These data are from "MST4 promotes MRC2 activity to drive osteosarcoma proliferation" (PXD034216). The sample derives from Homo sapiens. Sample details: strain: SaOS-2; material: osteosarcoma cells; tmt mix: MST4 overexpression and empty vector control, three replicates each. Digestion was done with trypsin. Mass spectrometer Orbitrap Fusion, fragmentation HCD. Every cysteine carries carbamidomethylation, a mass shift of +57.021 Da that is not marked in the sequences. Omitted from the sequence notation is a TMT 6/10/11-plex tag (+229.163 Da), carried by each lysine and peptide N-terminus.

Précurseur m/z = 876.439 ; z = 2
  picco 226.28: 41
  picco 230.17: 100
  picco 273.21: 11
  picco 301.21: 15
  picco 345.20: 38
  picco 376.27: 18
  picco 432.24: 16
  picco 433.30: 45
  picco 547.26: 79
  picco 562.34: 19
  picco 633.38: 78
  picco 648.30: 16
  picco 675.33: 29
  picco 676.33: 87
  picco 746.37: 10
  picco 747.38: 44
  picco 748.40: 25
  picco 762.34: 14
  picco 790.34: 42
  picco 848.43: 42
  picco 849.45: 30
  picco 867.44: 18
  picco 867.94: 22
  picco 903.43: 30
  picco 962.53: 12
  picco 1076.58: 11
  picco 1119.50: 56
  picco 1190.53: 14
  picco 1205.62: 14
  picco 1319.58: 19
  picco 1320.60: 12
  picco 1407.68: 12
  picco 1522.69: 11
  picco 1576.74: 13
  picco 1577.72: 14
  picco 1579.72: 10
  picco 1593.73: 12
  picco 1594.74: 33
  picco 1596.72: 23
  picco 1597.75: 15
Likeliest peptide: DSDENLTDAEGK, probability 99%
Calculated mass: 1750.8627 Da | Cleavages seen: 10 of 11 | Protein: Cell division cycle-associated protein 2 (CDCA2, Q69YH5) | Organism: Homo sapiens | Order not shown by the fragments: S2-D3
Fragment annotation: 230.17 -> cleaved tag, 345.20 -> b1, 376.27 -> y1, 433.30 -> y2, 547.26 -> b3, 562.34 -> y3, 633.38 -> y4, 748.40 -> y5, 762.34 -> a5, 790.34 -> b5, 849.45 -> y6, 867.44 -> p-H2O++, 867.94 -> p-NH3++, 903.43 -> b6, 962.53 -> y7, 1076.58 -> y8, 1119.50 -> b8, 1190.53 -> b9, 1205.62 -> y9, 1319.58 -> b10, 1407.68 -> y11